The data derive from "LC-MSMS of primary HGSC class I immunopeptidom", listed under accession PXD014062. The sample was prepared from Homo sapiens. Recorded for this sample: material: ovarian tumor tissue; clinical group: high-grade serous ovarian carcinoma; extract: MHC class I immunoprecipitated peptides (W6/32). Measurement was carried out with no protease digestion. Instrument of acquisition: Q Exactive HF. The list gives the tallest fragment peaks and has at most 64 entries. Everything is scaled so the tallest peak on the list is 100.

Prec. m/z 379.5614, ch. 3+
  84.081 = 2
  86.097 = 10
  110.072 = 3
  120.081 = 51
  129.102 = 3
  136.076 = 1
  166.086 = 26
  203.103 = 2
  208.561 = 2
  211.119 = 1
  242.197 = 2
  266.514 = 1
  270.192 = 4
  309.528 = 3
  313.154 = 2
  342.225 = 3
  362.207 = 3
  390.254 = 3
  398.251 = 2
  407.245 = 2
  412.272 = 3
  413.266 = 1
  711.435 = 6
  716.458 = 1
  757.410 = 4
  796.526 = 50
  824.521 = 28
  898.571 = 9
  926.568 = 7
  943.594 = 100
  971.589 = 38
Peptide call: ARGKRAALFF - 0.90
Modifications: none
Precursor error: +0.8 ppm
Cleavages seen: 4 of 9
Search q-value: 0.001
Organism: Homo sapiens
Neutral mass: 1135.662 Da
Stretches of unproven order: A1-K4, R5-A7
Assignments: 166.086 [y1], 313.154 [y2], 413.266 [b4], 711.435 [b7], 824.521 [b8], 971.589 [b9], 211.119 [b2-NH3], 796.526 [a8], 943.594 [a9], 342.225 [int RGK], 84.081 [immonium K-NH3], 86.097 [immonium L/I], 120.081 [immonium F]